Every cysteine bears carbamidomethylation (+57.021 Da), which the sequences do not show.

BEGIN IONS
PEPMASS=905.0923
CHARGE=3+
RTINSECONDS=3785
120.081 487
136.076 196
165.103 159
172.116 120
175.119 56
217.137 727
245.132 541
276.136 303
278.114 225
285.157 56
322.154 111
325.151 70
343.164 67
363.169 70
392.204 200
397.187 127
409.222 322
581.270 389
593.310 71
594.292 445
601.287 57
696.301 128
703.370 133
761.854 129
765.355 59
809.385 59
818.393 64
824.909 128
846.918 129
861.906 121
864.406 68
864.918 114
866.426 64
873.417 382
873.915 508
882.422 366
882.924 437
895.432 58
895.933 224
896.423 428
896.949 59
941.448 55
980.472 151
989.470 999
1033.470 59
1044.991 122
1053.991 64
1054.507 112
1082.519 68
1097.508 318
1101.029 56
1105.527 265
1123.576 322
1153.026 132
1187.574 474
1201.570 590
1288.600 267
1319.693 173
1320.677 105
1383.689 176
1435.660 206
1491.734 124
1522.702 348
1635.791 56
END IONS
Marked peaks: y19++ 989.470, a2+ 217.137, y11+ 1201.570, b2+ 245.132, F immonium 120.081, y8+ 896.423, y5+ 581.270, y14+ 1522.702, y3+ 409.222, y21++ 1097.508, FQ internal 276.136, y12+ 1288.600, y13+ 1435.660, b3+ 392.204, y19-H2O++ 980.472, b22++ 1153.026, y14++ 761.854, y6+ 696.301, y20-H2O++ 1044.991, y16++ 861.906, FQS internal 363.169, PSAS internal 343.164, y20++ 1053.991, y15++ 818.393, y7+ 809.385, y9+ 1033.470, y11++ 601.287, y15+ 1635.791, y1+ 175.119
Candidate: MLFQSEPSASISFSPAHSIDGDFSR
Est. probability: 99%
Other candidates: none in contention
Modifications: none | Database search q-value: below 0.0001 | Protein match: N-formylglutamate amidohydrolase (BAB1_1763, Q2YRY3) | Protein positions: 1-25 | Protein's organism: Brucella abortus

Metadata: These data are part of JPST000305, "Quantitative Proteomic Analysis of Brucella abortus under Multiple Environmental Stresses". Taxonomy: Brucella abortus. Conditions of this sample: strain: 104-M; material: cells. Protease for the digest: trypsin. Spectra from Q Exactive.